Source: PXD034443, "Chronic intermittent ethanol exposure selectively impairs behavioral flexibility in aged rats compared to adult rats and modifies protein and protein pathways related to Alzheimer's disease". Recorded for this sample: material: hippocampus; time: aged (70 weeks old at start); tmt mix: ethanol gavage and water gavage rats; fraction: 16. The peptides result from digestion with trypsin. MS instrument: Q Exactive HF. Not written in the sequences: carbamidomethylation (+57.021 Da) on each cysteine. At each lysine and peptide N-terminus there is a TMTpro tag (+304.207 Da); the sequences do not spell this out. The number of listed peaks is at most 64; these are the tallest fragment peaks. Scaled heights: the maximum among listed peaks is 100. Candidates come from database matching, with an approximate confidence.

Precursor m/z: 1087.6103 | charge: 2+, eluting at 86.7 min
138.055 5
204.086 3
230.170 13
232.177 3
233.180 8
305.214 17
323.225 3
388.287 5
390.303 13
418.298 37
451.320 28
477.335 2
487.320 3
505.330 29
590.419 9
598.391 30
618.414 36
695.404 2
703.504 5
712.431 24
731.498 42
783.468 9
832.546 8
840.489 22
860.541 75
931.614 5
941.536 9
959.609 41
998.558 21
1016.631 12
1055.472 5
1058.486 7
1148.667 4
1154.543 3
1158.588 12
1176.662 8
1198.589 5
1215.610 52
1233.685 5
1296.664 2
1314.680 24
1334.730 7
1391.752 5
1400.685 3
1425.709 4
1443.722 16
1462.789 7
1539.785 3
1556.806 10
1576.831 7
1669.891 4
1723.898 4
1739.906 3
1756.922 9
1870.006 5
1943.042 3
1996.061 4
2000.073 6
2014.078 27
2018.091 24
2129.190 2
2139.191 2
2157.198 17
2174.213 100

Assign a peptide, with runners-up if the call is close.
LSLLEVGCGTGANFK, confident, 99%

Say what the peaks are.
mz,ion
451.32,y1
598.39,y2
712.43,y3
783.47,y4
840.49,y5
941.54,y6
998.56,y7
1158.59,y8
1215.61,y9
1314.68,y10
1443.72,y11
1556.81,y12
1669.89,y13
1756.92,y14
418.30,b1
505.33,b2
618.41,b3
731.50,b4
860.54,b5
959.61,b6
1016.63,b7
1176.66,b8
1233.69,b9
1334.73,b10
1391.75,b11
1462.79,b12
1576.83,b13
1723.90,b14
695.40,y3-NH3
1198.59,y9-NH3
1296.66,y10-H2O
1425.71,y11-H2O
1539.79,y12-NH3
1739.91,y14-NH3
487.32,b2-H2O
390.30,a1
477.34,a2
590.42,a3
703.50,a4
832.55,a5
931.61,a6
1148.67,a8
2174.21,prec
305.21,cleaved tag

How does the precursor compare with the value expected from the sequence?
Since the calculated m/z is 1087.6104, the error works out to -0.1 ppm.